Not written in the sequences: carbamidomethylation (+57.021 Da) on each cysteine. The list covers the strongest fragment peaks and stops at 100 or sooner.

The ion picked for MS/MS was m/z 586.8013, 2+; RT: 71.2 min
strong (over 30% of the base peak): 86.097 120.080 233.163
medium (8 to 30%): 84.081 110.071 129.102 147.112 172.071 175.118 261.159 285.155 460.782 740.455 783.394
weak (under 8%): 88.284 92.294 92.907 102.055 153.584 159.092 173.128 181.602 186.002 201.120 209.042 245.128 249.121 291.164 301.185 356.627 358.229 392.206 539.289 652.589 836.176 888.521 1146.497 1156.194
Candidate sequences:
  IFEPFFTSGK | near certain, 98%
Calculated monoisotopic mass: 1171.5914 Da
Intensity explained: 61%
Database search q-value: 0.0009
Source protein: histidine kinase (NITMOv2_3256, A0A0K2GFC2)
Protein positions: 658-667
Organism: Nitrospira moscoviensis
Observed mass: 1171.588 Da
Labelled peaks: 84.081 imm(K-NH3) | 86.097 imm(L/I) | 102.055 imm(E) | 120.080 imm(F) | 129.102 y1-H2O | 147.112 y1 | 233.163 a2 | 245.128 internal-PF | 249.121 internal-FT | 261.159 b2 | 291.164 y3 | 392.206 y7²⁺ | 539.289 y5 | 783.394 y7

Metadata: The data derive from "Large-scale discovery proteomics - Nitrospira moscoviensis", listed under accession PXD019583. Sample: Nitrospira moscoviensis. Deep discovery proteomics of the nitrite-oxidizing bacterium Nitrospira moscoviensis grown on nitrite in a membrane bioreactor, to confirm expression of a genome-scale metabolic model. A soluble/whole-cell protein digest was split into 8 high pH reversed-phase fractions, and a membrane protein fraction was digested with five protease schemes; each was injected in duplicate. Sample conditions: run type: fraction series; strain: M-1; genome: NZ_CP011801.1; material: cells; medium: NOB mineral salts medium with nitrite; setting: membrane bioreactor, steady state; extract: soluble protein fraction, high pH reversed-phase fractionated; fraction: high pH fraction 7. Cleaved with trypsin. Instrument of acquisition: Q Exactive.